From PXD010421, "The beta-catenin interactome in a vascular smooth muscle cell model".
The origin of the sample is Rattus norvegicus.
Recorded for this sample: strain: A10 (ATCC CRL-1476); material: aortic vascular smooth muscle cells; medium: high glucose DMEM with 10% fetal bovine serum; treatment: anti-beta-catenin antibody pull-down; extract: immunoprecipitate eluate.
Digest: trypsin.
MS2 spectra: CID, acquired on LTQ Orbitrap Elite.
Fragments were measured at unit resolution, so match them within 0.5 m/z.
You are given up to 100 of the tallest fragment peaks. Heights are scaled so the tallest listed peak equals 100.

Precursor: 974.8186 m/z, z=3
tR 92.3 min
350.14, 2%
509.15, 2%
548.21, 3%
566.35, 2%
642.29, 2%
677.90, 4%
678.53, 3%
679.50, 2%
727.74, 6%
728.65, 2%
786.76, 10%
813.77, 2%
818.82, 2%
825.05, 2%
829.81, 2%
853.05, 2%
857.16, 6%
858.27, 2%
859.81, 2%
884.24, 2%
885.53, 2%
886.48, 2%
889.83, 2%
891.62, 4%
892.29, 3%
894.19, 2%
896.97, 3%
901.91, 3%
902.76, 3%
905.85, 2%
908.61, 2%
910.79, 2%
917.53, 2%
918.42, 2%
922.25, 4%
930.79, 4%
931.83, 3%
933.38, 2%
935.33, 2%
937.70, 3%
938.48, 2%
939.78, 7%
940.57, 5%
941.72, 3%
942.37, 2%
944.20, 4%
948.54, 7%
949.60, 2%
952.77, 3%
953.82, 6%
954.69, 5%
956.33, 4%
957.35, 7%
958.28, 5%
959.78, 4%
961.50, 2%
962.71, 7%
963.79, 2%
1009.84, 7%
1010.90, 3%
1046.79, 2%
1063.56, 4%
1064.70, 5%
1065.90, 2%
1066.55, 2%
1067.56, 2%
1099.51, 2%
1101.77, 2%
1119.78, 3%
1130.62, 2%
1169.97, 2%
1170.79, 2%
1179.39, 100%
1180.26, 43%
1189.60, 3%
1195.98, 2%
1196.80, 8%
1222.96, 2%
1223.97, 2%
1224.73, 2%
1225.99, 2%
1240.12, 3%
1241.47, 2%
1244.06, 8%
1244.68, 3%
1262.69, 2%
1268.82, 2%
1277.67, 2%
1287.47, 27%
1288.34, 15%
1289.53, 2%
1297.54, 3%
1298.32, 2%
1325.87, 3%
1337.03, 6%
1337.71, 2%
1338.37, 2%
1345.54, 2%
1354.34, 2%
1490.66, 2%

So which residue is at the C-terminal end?
Arginine, i.e. R.

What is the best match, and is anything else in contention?
1. SYVSEPELASFSGDVPRPSLGLVGSESR, probability 99%

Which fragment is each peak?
[(857.16, "y17(2+)"), (1130.62, "y22(2+)"), (1179.39, "y23(2+) +P"), (786.76, "y23(3+)"), (1287.47, "y25(2+) +SE"), (1063.56, "b10"), (1297.54, "b12 +FS"), (548.21, "b5-18")]

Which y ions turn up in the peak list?
y17, y22, y23 and y25.